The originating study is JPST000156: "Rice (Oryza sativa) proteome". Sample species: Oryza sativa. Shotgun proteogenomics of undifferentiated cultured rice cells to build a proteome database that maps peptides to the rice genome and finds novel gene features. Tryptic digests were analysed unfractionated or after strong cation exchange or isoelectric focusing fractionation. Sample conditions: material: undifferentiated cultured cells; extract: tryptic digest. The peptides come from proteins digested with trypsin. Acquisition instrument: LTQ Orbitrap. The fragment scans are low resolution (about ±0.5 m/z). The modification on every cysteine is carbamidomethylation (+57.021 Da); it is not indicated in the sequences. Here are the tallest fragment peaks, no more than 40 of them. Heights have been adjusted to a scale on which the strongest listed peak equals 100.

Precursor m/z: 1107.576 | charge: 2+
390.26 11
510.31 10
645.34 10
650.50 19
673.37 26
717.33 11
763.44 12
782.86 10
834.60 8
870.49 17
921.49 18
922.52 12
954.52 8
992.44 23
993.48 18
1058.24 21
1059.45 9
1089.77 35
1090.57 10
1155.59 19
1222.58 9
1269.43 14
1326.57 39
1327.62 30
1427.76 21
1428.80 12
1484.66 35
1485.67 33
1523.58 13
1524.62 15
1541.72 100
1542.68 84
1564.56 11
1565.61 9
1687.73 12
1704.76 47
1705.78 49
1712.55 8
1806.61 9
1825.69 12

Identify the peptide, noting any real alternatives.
{"VPEALYGGTGNYASALFLTAAK": "99%"}

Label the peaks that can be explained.
1541.72 -> y16 | 1542.68 -> y16 13C | 1705.78 -> y17 13C | 1704.76 -> y17 | 1326.57 -> y13 | 1484.66 -> y15 | 1485.67 -> y15 13C | 1327.62 -> y13 13C | 673.37 -> b6 | 992.44 -> y10 | 1427.76 -> y14 | 1058.24 -> y21^2 | 1155.59 -> y11 | 650.50 -> y6 | 921.49 -> y9 | 993.48 -> y10 13C | 870.49 -> b9-18 | 1524.62 -> y16-17 | 1269.43 -> y12 | 763.44 -> y7 | 1687.73 -> y17-17 | 922.52 -> y9 13C | 1428.80 -> y14 13C | 390.26 -> y4 | 1564.56 -> b16 | 645.34 -> a6 | 510.31 -> b5 | 1565.61 -> b16 13C | 1222.58 -> b12 | 834.60 -> y8

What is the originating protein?
Os06g0646500 protein (Os06g0646500, Q0DAL0), residues 85 to 106; the same sequence is also encoded elsewhere (other genes: 1).

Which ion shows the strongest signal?
The peak at m/z 1541.72 belongs to y16, i.e. the last 16 residues (GGTGNYASALFLTAAK), charge 1+.

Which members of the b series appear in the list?
b5, b6, b12 and b16.